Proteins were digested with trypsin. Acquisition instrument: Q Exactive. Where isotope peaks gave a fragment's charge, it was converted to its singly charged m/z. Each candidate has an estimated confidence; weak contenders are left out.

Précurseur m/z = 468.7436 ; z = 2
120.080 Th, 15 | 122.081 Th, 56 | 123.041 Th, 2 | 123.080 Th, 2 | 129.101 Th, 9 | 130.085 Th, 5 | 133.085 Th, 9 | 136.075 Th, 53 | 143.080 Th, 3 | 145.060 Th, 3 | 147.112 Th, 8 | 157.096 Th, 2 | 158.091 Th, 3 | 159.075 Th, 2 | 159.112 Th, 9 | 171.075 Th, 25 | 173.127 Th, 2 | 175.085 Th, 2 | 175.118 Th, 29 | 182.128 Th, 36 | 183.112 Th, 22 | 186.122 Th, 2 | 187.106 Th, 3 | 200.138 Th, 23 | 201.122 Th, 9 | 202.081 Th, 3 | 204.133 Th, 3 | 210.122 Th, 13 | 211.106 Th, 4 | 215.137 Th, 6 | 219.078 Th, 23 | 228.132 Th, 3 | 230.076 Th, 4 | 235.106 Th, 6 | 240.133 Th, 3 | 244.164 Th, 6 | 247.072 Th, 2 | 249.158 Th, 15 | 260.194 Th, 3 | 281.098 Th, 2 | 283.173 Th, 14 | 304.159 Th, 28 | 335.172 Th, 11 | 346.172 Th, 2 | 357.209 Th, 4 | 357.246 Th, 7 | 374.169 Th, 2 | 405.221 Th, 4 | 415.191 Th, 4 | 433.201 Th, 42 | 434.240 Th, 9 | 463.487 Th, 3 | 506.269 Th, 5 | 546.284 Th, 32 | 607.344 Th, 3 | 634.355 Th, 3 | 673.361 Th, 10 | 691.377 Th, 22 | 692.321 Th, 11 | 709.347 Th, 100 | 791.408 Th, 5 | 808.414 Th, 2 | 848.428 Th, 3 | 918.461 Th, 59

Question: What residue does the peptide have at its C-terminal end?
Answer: Arginine, symbol R.

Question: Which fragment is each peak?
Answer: y5 709.347; Y immonium 136.075; y3 433.201; y4 546.284; y1 175.118; y2 304.159; a2 200.138; b2-H2O 210.122; y5-NH3 692.321; b2-NH3 211.106; y3-H2O 415.191; b2 228.132; y1-NH3 158.091; y5-H2O 2+ 346.172; y6 808.414; b3-NH3 374.169

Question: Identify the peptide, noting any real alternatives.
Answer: QVYIEER (0.99)

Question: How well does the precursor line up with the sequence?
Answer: The theoretical value, m/z 468.7429, yields a relative error of +1.5 ppm.

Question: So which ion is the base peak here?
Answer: Assignment for m/z 709.347: y5, i.e. the last 5 residues (YIEER), charge 1+.

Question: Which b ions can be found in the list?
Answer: b2.